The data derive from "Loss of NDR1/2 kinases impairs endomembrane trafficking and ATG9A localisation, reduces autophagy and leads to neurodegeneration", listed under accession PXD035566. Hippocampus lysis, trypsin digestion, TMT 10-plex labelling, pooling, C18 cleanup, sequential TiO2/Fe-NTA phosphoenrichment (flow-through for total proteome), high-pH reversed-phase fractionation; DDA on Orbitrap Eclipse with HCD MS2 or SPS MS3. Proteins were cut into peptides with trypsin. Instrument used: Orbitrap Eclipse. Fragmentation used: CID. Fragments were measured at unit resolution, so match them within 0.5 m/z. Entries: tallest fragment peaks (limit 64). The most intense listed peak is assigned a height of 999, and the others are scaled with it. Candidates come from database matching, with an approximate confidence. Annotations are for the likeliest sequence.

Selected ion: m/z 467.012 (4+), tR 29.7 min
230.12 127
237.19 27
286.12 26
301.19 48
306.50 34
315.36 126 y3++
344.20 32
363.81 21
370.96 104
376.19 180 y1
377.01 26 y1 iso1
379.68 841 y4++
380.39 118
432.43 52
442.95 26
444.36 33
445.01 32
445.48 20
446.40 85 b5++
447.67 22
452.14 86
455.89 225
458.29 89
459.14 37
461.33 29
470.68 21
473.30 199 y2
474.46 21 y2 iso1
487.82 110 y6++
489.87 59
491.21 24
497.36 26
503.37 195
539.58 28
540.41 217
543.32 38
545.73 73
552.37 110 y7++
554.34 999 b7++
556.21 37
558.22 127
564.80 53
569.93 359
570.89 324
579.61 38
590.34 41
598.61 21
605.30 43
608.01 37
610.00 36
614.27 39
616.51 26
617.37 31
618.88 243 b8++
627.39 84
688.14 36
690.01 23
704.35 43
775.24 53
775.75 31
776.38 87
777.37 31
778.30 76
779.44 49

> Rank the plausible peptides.
[+229.1629]-TRFQESEERPK[+229.1629]
Probability: 99%

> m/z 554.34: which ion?
The peak at m/z 554.34 is b7++: the first 7 residues (TRFQESE), charge 2+.

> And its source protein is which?
Heat shock 70 kDa protein 4 (Hspa4, Q61316), residues 688 to 698.

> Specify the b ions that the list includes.
b5, b7 and b8.